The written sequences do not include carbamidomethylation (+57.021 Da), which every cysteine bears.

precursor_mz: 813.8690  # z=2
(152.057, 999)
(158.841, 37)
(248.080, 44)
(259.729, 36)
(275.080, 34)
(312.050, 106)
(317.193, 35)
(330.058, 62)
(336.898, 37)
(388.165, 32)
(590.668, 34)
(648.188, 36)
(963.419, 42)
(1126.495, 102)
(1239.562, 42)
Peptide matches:
1) LGGCIYTEADAVDDK, 60%
Measured neutral mass: 1625.723 Da
Ions assigned:
388.165  b(4)
963.419  y(9)
1126.495  y(10)
1239.562  y(11)

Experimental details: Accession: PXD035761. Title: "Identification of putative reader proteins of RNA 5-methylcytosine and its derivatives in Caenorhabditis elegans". Organism(s): Caenorhabditis elegans. The sample: material: whole worm lysate, RNA bait pulldown; time: gravid adult; medium: NGM plates with E. coli HB101. The digestion used trypsin. The instrument in this experiment was Q Exactive. Fragment peaks have been charge-reduced to 1+ wherever their charge could be determined.